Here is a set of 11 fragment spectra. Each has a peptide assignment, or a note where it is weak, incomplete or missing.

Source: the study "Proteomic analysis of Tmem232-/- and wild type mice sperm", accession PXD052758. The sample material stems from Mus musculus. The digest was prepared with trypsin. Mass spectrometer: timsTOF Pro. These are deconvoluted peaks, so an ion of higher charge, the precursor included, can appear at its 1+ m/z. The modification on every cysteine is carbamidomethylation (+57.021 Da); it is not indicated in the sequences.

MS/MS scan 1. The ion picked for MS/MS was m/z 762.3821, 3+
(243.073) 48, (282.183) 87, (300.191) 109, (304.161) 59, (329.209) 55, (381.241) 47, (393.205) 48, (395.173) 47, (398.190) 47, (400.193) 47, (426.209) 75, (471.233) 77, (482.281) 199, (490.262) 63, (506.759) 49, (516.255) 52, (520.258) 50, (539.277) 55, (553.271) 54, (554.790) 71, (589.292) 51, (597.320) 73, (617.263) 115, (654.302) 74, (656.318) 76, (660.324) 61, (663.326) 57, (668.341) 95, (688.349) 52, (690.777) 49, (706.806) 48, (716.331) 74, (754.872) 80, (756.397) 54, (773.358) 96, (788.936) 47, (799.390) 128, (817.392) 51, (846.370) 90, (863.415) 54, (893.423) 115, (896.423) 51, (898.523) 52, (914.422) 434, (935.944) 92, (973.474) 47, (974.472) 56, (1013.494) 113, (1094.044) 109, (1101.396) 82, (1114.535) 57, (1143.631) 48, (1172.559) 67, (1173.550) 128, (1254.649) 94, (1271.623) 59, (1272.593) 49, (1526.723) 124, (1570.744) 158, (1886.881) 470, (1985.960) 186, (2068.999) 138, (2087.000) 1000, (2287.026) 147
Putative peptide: VVTVGSATHYVGTVDMADLHGR [firm, 99%]
Elemental formula: C98H157N29O32S
Cleavages seen: 11 of 21
Taxon: Mus musculus
Peaks accounted for:
282.18	b3-18
300.19	b3
400.19	y7(2+)
482.28	y4
597.32	y5
668.34	y6
799.39	y7
863.42	y16-17(2+)
893.42	b18-18(2+)
914.42	y8
1013.49	y9
1114.54	y10
1254.65	b13-18
1570.74	y14
1886.88	y18
1985.96	y19
2069.00	y20-18
2087.00	y20

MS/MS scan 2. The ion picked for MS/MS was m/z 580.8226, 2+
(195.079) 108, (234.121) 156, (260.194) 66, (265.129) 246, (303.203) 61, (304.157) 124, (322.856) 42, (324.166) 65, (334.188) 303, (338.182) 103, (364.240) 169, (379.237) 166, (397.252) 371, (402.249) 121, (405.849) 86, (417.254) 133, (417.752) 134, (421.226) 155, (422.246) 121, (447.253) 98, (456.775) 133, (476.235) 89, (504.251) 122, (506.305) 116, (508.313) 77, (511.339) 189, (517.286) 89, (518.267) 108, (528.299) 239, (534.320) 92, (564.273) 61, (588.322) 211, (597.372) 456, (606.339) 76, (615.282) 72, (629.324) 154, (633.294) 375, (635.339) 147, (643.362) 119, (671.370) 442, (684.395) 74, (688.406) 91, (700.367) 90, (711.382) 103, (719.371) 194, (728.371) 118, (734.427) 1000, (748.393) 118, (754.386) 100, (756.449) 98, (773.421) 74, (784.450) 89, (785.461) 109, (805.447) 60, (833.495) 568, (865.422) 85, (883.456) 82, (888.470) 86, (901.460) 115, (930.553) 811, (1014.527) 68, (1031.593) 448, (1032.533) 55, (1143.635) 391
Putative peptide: ETPVHSLHLK [firm, 99%]
Elemental formula: C52H85N15O15
Cleavages seen: 8 of 9
Taxon: Mus musculus
Peaks accounted for:
260.19	y2
324.17	internal-VHS
334.19	internal-PVH
338.18	internal-HSL
397.25	y3
417.25	y7(2+)
417.75	y7(2+) isotope
456.78	y8-18(2+)
564.27	b5
597.37	y5
633.29	b6-18
734.43	y6
833.50	y7
883.46	b8-18
901.46	b8
930.55	y8
1014.53	b9
1031.59	y9

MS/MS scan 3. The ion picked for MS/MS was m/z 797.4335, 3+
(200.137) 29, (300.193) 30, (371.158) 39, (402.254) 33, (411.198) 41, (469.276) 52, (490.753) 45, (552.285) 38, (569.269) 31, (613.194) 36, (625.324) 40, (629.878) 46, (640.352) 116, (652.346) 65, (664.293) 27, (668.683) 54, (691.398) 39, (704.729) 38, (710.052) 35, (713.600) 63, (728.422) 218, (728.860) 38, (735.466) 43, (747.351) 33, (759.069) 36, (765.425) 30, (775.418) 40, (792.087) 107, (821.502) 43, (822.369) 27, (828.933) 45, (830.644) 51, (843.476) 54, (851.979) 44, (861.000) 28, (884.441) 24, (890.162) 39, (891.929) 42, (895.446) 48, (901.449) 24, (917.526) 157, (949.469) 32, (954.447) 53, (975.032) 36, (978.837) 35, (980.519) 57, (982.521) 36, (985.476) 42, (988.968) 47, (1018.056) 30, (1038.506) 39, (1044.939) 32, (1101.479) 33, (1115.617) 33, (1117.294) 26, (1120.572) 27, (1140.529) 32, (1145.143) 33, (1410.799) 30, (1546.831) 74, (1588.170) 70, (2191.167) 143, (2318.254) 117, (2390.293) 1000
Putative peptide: AKDQDILDLVSVLHDPETLLR [tentative, 60%]
Peaks accounted for:
200.14	b2
490.75	y8(2+)
640.35	y11(2+)
728.42	y6
765.43	b14-18(2+)
851.98	y15-17(2+)
980.52	y8
1410.80	b13
2191.17	y19
2390.29	precursor

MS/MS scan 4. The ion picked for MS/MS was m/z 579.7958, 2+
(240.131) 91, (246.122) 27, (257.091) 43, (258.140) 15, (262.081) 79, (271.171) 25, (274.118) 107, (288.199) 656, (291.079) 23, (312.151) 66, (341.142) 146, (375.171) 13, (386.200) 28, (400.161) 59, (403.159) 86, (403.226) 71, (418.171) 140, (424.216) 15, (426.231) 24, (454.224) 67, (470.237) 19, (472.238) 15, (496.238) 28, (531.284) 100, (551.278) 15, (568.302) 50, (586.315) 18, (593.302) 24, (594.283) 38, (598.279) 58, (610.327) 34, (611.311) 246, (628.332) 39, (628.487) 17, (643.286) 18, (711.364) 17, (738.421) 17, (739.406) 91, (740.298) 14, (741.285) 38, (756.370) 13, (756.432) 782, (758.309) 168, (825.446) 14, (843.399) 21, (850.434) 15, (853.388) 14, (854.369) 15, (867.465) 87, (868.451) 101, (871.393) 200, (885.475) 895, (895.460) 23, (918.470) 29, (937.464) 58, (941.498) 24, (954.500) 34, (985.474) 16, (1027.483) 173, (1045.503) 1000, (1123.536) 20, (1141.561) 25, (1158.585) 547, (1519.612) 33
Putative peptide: ICEKPQDIR [firm, 99%]
Elemental formula: C48H83N15O16S
Cleavages seen: 7 of 8
Taxon: Mus musculus
Peaks accounted for:
240.13	internal-EK-18
246.12	a2
258.14	internal-EK
271.17	y2-17
274.12	b2
288.20	y2
341.14	internal-PQD
375.17	a3
386.20	y3-17
400.16	internal-CEK-18
403.16	b3
403.23	y3
418.17	internal-CEK
454.22	internal-PQDI
531.28	y4
610.33	y5-18
611.31	y5-17
628.33	y5
738.42	y6-18
739.41	y6-17
756.37	b6
756.43	y6
843.40	a7
853.39	b7-18
854.37	b7-17
867.47	y7-18
868.45	y7-17
871.39	b7
885.48	y7
1027.48	y8-18
1045.50	y8
1158.59	precursor

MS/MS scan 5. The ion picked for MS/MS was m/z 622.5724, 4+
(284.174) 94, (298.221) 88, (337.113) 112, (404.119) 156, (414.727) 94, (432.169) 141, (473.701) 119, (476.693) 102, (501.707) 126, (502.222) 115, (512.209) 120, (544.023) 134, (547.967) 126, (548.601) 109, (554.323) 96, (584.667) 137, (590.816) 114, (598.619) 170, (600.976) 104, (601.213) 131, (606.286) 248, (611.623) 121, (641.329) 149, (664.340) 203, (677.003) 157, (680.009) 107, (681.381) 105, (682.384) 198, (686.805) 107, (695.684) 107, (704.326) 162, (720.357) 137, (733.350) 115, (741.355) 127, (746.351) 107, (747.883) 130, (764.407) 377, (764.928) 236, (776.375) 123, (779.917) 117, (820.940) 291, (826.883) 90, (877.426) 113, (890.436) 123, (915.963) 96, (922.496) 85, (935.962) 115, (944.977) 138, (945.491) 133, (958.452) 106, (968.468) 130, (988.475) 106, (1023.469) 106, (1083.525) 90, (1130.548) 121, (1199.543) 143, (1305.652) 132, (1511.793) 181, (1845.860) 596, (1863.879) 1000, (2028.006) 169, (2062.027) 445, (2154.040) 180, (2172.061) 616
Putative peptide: LALQSSSCLSLFRDEVFHIHK [good, 90%]
Elemental formula: C111H175N31O32S
Cleavages seen: 8 of 20
Taxon: Mus musculus
Peaks accounted for:
284.17	y2
590.82	y9(2+)
600.98	y14(3+)
664.34	y10(2+)
681.38	y5
764.41	y12(2+)
820.94	y13(2+)
935.96	y15-17(2+)
968.47	b17-18(2+)
2062.03	y17
2172.06	y18-18

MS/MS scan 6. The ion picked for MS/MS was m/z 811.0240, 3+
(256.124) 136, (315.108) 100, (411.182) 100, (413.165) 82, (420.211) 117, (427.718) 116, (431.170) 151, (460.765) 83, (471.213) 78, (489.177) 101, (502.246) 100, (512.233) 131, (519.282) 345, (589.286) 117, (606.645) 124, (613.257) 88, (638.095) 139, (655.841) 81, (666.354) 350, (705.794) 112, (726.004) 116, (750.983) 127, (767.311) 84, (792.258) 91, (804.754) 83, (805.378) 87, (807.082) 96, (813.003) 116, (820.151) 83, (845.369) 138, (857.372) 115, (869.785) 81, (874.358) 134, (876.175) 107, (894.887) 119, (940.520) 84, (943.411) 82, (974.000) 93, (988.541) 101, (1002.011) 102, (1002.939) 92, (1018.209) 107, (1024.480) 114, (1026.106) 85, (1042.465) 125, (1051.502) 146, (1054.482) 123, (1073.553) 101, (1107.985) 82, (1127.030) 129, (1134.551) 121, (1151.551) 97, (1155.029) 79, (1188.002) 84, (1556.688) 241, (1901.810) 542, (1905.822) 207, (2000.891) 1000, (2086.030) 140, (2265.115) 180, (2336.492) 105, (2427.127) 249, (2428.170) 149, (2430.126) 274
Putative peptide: ESDVVDVMEKCDDGWFVGTSR [good, 90%]
Elemental formula: C102H155N27O38S2
Cleavages seen: 7 of 20
Taxon: Mus musculus
Peaks accounted for:
413.17	b4-18
431.17	b4
512.23	b5-18
519.28	y5
666.35	y6
857.37	b8-18
874.36	b15-18(2+)
1024.48	y9
1107.99	y19(2+)
1556.69	y13
1901.81	y16
2000.89	y17

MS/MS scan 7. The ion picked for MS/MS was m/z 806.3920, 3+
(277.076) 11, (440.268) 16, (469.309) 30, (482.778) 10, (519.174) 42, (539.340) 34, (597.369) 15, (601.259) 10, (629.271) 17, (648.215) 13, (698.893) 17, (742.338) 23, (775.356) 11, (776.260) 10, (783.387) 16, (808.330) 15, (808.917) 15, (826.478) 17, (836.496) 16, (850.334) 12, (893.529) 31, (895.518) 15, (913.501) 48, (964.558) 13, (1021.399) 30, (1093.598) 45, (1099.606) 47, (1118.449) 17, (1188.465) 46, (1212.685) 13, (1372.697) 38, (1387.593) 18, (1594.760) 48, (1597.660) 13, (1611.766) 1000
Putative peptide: M[Oxidation]ETTHSFGNPSISVSTQQPPKK [good, 90%]
Elemental formula: C103H165N29O36S
Cleavages seen: 9 of 21
Taxon: Mus musculus
Peaks accounted for:
469.31	y4
597.37	y5
698.89	y13(2+)
826.48	y7
850.33	b7
913.50	y8
1021.40	b9
1099.61	y10
1118.45	b10
1188.47	b11-17
1212.69	y11
1387.59	b13-18

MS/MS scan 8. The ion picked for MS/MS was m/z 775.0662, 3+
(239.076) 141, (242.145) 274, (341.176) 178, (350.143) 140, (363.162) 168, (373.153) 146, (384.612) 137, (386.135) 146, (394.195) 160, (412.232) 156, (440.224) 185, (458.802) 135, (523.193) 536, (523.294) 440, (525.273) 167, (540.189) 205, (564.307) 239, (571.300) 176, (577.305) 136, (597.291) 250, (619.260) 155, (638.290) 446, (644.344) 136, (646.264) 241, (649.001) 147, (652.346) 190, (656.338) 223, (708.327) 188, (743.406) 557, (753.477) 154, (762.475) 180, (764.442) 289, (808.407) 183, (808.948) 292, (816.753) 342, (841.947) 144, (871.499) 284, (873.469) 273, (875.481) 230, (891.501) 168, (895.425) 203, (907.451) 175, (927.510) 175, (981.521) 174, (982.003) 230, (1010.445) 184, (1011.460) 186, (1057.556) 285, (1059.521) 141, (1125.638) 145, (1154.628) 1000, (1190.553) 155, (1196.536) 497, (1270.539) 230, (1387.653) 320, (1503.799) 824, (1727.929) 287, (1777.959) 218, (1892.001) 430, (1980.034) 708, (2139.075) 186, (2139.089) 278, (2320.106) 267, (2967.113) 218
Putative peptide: ALCSFQIYSVPWKGTHSLTK [good, 90%]
Elemental formula: C107H163N27O29S
Cleavages seen: 7 of 19
Taxon: Mus musculus
Peaks accounted for:
743.41	y7
808.95	y14(2+)
871.50	y8
981.52	y17-17(2+)
1154.63	y10
1503.80	y13
1727.93	y15-17
1892.00	y16
2139.08	y18

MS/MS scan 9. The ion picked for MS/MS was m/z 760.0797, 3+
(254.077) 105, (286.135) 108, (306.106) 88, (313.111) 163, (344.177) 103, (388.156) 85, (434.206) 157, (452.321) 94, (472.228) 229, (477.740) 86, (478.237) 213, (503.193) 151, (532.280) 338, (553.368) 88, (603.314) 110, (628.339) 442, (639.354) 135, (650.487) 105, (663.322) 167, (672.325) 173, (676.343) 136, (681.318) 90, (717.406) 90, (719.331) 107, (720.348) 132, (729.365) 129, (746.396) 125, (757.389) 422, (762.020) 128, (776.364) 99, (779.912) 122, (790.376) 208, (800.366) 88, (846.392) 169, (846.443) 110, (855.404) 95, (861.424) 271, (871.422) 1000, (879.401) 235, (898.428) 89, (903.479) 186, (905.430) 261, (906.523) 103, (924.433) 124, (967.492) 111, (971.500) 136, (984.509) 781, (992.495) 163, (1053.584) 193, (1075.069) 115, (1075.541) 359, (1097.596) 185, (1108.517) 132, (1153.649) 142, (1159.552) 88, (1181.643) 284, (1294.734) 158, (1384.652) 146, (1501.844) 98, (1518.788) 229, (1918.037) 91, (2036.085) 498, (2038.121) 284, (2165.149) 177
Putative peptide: IETQEEKPLLLINEEQVPR [firm, 99%]
Elemental formula: C100H168N26O34
Cleavages seen: 9 of 18
Taxon: Mus musculus
Peaks accounted for:
344.18	b3
452.32	internal-KPLL
478.24	b8(2+)
628.34	y5
639.35	b11-17(2+)
757.39	y6
871.42	y7
967.49	y8-17
984.51	y8
1097.60	y9
1153.65	a10
1181.64	b10
1294.73	b11
1918.04	y16-17
2036.09	y17
2165.15	y18

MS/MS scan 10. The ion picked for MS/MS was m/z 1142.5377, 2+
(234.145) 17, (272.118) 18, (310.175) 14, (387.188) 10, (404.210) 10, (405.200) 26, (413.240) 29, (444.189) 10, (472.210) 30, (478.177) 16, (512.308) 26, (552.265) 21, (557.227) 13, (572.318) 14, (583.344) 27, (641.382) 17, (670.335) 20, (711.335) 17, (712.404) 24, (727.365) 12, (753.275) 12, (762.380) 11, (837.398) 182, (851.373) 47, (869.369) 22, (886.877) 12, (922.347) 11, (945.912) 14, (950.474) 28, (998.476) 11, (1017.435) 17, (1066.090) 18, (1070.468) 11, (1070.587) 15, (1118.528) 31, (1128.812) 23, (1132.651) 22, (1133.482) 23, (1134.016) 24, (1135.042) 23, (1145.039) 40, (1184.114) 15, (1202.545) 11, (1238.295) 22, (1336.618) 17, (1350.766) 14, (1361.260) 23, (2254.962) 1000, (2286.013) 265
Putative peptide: AVEIVAQEM[Oxidation]MTDLPSTFEEK [tentative, 50%]; AVEIVAQEMM[Oxidation]TDLPSTFEEK [speculative, 35%]
These differ only in where the modification sits.
Taxon: Mus musculus
Peaks accounted for (top candidate):
387.19	y3-18
405.20	y3
413.24	b4
512.31	b5
552.27	y4
583.34	b6
837.40	y7
851.37	y14(2+)
886.88	y15(2+)
950.47	y8
1118.53	b10
1134.02	precursor-17(2+)
1202.55	b11-17

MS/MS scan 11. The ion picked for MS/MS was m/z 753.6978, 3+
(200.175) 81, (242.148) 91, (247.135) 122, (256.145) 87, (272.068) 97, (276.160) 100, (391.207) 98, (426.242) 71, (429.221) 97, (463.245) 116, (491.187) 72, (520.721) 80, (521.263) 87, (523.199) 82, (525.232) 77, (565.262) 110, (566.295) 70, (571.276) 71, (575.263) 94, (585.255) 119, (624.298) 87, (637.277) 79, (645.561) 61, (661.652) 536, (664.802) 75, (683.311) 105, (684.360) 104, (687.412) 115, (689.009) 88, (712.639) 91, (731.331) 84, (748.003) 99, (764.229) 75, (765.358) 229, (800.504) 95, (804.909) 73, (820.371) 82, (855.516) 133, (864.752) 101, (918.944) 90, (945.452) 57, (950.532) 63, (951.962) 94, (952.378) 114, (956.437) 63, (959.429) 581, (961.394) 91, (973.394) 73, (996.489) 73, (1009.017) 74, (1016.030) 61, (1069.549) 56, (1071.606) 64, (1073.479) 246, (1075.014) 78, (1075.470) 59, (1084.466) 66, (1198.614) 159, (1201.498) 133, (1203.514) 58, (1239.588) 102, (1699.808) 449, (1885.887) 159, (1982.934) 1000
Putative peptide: LYPWGIVEVENPGHCDFVK [good, 90%]
Elemental formula: C105H151N25O29S
Cleavages seen: 6 of 18
Taxon: Mus musculus
Peaks accounted for:
661.65	y17(3+)
765.36	y13(2+)
959.43	y8
1073.48	y9
1699.81	y15
1885.89	y16
1982.93	y17